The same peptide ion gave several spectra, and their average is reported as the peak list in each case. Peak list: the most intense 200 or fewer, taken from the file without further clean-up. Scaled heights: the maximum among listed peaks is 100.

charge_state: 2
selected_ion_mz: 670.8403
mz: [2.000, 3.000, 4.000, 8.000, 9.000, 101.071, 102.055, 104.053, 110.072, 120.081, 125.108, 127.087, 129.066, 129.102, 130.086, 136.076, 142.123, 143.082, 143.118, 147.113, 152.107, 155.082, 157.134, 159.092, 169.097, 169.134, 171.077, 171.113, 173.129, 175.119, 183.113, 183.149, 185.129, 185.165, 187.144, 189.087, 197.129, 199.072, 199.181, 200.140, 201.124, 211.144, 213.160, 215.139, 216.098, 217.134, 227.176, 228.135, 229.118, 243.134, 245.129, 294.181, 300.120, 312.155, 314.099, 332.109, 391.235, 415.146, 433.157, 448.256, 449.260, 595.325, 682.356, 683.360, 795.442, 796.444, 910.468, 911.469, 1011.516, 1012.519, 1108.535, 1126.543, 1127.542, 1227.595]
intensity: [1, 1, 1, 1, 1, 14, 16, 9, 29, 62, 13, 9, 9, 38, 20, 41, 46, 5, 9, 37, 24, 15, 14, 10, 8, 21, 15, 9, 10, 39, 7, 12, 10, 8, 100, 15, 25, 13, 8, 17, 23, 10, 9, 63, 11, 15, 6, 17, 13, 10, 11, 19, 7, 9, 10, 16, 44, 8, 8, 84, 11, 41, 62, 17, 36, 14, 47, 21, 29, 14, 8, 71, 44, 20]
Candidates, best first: {"LTN(+0.98)TDLSFGPFK": "99%"}
Share of listed intensity explained: 69% | Cleavages seen: 11 of 11 | Source protein: Nucleoside-specific channel-forming protein Tsx (tsx, P0A927) | Residues: 111-122 | Order not shown by the fragments: none
Assignments:
m/z 120.08: imm. F
m/z 127.09: int GP-CO
m/z 129.10: y1-H2O
m/z 130.09: y1-NH3
m/z 147.11: y1
m/z 155.08: int GP
m/z 173.13: int LS-CO
m/z 183.11: int LS-H2O
m/z 187.14: a2
m/z 197.13: b2-H2O
m/z 201.12: int LS
m/z 215.14: b2
m/z 217.13: int PF-CO
m/z 229.12: int DL
m/z 245.13: int PF
m/z 294.18: y2
m/z 312.16: b3-H2O
m/z 314.10: int N(+0.98)TD-H2O
m/z 332.11: int N(+0.98)TD
m/z 391.24: y3
m/z 433.16: int TN(+0.98)TD
m/z 448.26: y4
m/z 449.26: y4 iso1
m/z 595.33: y5
m/z 682.36: y6
m/z 683.36: y6 iso1
m/z 795.44: y7
m/z 796.44: y7 iso1
m/z 910.47: y8
m/z 911.47: y8 iso1
m/z 1011.52: y9
m/z 1012.52: y9 iso1
m/z 1108.54: y10-H2O
m/z 1126.54: y10
m/z 1127.54: y10 iso1
m/z 1227.60: y11

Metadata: Species of origin: Escherichia coli. How were the ions fragmented? By HCD.